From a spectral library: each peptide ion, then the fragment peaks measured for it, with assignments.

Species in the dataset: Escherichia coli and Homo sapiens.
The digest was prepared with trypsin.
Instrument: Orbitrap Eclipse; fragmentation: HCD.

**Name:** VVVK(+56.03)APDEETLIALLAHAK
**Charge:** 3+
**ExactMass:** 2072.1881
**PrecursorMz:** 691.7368
|m/z|相対強度|帰属|
|-----|-----|-----|
|120.081|97||
|129.102|80|y1-H2O|
|136.076|685||
|140.107|214||
|147.113|59|y1|
|157.133|71||
|171.149|302|a2|
|173.128|88||
|175.119|133||
|181.550|178||
|199.144|281|b2|
|199.180|68||
|201.123|128|y2-NH3|
|227.175|67||
|228.171|55||
|229.118|85||
|249.160|665||
|256.165|68||
|277.155|231||
|284.197|182||
|298.212|63|b3|
|342.130|52|int PDE|
|342.202|129||
|355.209|106|y3|
|355.234|146|int VK(+56.03)A|
|383.265|55|int VVK(+56.03)|
|392.182|607||
|421.256|127||
|426.246|127|y4|
|438.235|58||
|471.172|81|int PDEE|
|477.271|88||
|482.334|76|b4|
|505.266|134||
|539.330|145|y5|
|553.371|95|b5|
|554.209|53||
|592.347|67||
|625.691|58|y17³⁺|
|650.326|167||
|651.329|197||
|652.414|150|y6|
|723.451|392|y7|
|736.399|92||
|760.920|237|y14²⁺|
|763.409|641||
|764.412|729||
|796.438|214|y15²⁺|
|836.534|314|y8|
|867.439|56||
|876.493|287||
|877.496|553||
|888.498|83|y16²⁺|
|938.032|63|y17²⁺|
|949.618|75|y9|
|954.468|73||
|989.576|100||
|990.579|277||
|1041.501|115||
|1050.666|81|y10|
|1104.603|278||
|1105.605|1000||
|1218.691|85||
|1520.829|243|y14|
P(correct): 0.90

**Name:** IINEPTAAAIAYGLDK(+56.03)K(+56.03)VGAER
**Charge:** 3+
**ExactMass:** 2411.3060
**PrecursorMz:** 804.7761
|m/z|相対強度|帰属|
|-----|-----|-----|
|136.076|361|Y immonium|
|140.107|494||
|175.119|213|y1|
|185.092|66||
|199.180|428|a2|
|216.098|61|int NE-CO|
|226.082|59|int NE-H2O|
|227.175|225|b2|
|244.093|162|int NE|
|254.114|76||
|254.150|261||
|270.145|64|int PTA|
|272.172|90||
|304.162|187|y2|
|341.182|111|int PTAA|
|341.219|199|b3|
|375.199|192|y3|
|397.209|70||
|405.722|80||
|412.219|185|int PTAAA|
|432.220|1000|y4|
|438.235|180||
|441.240|133||
|450.270|105|y7²⁺|
|468.246|69||
|470.261|151|b4|
|484.277|82|int DK(+56.03)K(+56.03)|
|497.783|66||
|504.790|72||
|525.304|131|int PTAAAI|
|531.289|614|y5|
|567.314|91|b5|
|596.340|100||
|655.304|101||
|674.368|85|y11²⁺|
|715.410|474|y6|
|737.418|84||
|739.400|95|b7|
|751.365|59||
|754.421|155||
|768.389|164||
|808.457|106||
|810.437|183|b8|
|811.441|350||
|839.427|68||
|864.448|106|b9-NH3|
|879.493|127||
|881.473|452|b9|
|882.937|64||
|891.940|312||
|899.530|428|y7|
|923.475|60||
|972.536|69||
|994.556|133|b10|
|1014.557|664|y8|
|1065.593|134|b11|
|1127.641|227|y9|
|1184.662|839|y10|
|1211.613|253||
|1285.675|61|b13|
|1347.725|517|y11|
|1418.762|441|y12|
|1531.843|107|y13|
|1602.882|76|y14|
P(correct): 0.90

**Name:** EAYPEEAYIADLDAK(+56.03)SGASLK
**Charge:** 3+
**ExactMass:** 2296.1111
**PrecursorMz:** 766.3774
|m/z|相対強度|帰属|
|-----|-----|-----|
|120.081|146||
|129.102|210|y1-H2O|
|130.086|88|y1-NH3|
|136.075|1000|Y immonium|
|140.107|644||
|147.113|179|y1|
|157.133|99||
|173.092|148|a2|
|175.119|107||
|181.547|157||
|183.076|104|b2-H2O|
|187.071|95|int AD|
|197.128|106||
|199.107|96|int PE-CO|
|201.087|256|b2|
|201.123|187|y4-NH3²⁺|
|227.102|218|int PE|
|229.118|143|int DL|
|258.108|136||
|260.197|112|y2|
|300.155|187|int IAD|
|347.229|253|y3|
|348.192|134|int AYI|
|356.145|509|int PEE|
|364.150|133|b3|
|371.192|167|int DAK(+56.03)|
|405.213|95||
|415.183|94|int ADLD|
|418.266|87|y4|
|427.182|429|int PEEA|
|475.288|290|y5|
|562.251|131|a5|
|562.320|878|y6|
|590.246|390|b5|
|660.922|138||
|701.277|88|b6-H2O|
|703.330|210|int PEEAYI|
|719.288|89|b6|
|746.441|523|y7|
|772.315|220|b7-H2O|
|790.325|372|b7|
|792.930|99||
|817.478|477|y8|
|850.443|165||
|852.450|138||
|859.446|118||
|889.394|191||
|913.944|88||
|914.446|116||
|914.963|301||
|932.505|928|y9|
|934.490|141||
|953.388|462|b8|
|965.488|692||
|1014.531|122||
|1022.029|207||
|1042.023|90||
|1045.589|253|y10|
|1066.472|110|b9|
|1160.615|440|y11|
|1184.637|224||
|1231.652|502|y12|
|1252.536|93|b11|
|1344.733|119|y13|
P(correct): 0.90